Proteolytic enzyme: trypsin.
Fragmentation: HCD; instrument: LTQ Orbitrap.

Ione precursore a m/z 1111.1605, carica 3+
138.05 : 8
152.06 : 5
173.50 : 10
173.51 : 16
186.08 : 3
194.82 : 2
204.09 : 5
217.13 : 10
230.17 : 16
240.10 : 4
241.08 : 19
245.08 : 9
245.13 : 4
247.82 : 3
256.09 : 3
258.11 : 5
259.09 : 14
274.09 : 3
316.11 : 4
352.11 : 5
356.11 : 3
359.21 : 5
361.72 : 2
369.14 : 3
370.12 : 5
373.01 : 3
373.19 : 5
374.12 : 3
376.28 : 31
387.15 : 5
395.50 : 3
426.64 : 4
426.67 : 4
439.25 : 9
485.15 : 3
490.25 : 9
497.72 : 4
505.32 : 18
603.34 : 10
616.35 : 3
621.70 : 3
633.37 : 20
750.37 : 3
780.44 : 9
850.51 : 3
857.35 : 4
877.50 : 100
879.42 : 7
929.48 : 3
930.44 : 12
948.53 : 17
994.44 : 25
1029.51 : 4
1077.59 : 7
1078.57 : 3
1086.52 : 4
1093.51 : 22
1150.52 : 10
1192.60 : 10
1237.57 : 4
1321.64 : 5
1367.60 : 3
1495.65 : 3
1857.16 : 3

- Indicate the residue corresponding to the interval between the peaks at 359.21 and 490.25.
  Measured gap 131.04 versus residue mass 131.04: a match to methionine (M).

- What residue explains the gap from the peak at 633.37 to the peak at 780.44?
  The gap is 147.07, which matches phenylalanine (F), residue mass 147.07.

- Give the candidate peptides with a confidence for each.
  1. (tmt)-EMLM(ox)EDVGSEEEQEEEDEAPFQEK(tmt), very high, 99%

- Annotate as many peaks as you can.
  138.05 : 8 n/a
152.06 : 5 n/a
173.50 : 10 n/a
173.51 : 16 n/a
186.08 : 3 n/a
194.82 : 2 n/a
204.09 : 5 n/a
217.13 : 10 internal PF-CO
230.17 : 16 whole tag
240.10 : 4 internal EQ-H2O
241.08 : 19 internal EE-H2O
245.08 : 9 internal ED
245.13 : 4 internal PF
247.82 : 3 n/a
256.09 : 3 n/a
258.11 : 5 internal EQ
259.09 : 14 internal EE
274.09 : 3 n/a
316.11 : 4 internal DEA
352.11 : 5 n/a
356.11 : 3 internal EED-H2O
359.21 : 5 b1
361.72 : 2 n/a
369.14 : 3 internal EEQ-H2O
370.12 : 5 n/a
373.01 : 3 n/a
373.19 : 5 internal PFQ
374.12 : 3 internal EED
376.28 : 31 y1
387.15 : 5 internal EEQ
395.50 : 3 n/a
426.64 : 4 n/a
426.67 : 4 n/a
439.25 : 9 y5++
485.15 : 3 n/a
490.25 : 9 b2
497.72 : 4 n/a
505.32 : 18 y2
603.34 : 10 b3
616.35 : 3 y3-NH3
621.70 : 3 n/a
633.37 : 20 y3
750.37 : 3 b4
780.44 : 9 y4
850.51 : 3 n/a
857.35 : 4 n/a
877.50 : 100 y5
879.42 : 7 b5
929.48 : 3 n/a
930.44 : 12 b6-CH4SO
948.53 : 17 y6
994.44 : 25 b6
1029.51 : 4 b7-CH4SO
1077.59 : 7 y7
1078.57 : 3 n/a
1086.52 : 4 n/a
1093.51 : 22 b7
1150.52 : 10 b8
1192.60 : 10 y8
1237.57 : 4 b9
1321.64 : 5 y9
1367.60 : 3 n/a
1495.65 : 3 b11
1857.16 : 3 n/a

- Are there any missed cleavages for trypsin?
  Missed sites: 0.

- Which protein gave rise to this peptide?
  Nuclear ubiquitous casein and cyclin-dependent kinase substrate 1 (NUCKS1, Q9H1E3), residues 105 to 128.